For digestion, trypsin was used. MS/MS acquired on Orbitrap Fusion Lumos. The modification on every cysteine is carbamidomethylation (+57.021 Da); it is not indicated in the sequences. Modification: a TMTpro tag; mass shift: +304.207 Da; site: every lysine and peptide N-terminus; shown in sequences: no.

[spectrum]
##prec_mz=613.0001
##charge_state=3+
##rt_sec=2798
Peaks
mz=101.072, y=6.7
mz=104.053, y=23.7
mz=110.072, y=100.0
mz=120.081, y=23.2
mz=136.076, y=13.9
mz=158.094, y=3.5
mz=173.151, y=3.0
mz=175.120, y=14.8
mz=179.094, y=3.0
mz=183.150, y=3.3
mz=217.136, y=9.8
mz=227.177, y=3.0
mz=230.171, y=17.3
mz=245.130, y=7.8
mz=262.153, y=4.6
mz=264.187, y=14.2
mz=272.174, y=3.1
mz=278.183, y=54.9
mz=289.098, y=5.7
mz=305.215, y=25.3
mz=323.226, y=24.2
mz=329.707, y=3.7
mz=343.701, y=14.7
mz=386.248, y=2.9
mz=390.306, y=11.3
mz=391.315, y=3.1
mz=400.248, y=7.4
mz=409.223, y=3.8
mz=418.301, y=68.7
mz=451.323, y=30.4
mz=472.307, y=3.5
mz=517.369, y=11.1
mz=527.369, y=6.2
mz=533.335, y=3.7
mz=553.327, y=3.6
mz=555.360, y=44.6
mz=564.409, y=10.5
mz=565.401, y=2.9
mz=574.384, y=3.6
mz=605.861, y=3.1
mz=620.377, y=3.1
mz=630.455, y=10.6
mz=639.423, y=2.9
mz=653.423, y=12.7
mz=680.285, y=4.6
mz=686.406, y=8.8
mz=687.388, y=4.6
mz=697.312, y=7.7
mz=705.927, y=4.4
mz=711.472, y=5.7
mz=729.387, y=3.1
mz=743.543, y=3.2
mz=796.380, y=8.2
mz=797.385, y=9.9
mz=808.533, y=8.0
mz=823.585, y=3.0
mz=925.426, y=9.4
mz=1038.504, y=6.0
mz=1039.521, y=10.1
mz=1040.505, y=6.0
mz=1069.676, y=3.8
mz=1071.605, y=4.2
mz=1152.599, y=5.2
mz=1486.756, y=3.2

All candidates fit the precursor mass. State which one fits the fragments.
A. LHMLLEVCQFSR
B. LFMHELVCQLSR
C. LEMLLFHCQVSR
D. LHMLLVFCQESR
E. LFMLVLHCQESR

Candidate A.

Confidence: 0.99
Annotation: [(101.07, "imm(Q)"), (104.05, "imm(M)"), (110.07, "imm(H)"), (120.08, "imm(F)"), (158.09, "y1-NH3"), (175.12, "y1"), (227.18, "internal LL"), (245.13, "y2-NH3"), (262.15, "y2"), (278.18, "b2²⁺"), (289.10, "internal CQ"), (305.22, "whole tag"), (343.70, "b3²⁺"), (390.31, "a1"), (400.25, "b4²⁺"), (409.22, "y3"), (418.30, "b1"), (527.37, "a2"), (555.36, "b2"), (680.29, "y5-NH3"), (686.41, "b3"), (697.31, "y5"), (796.38, "y6"), (925.43, "y7"), (1038.50, "y8")]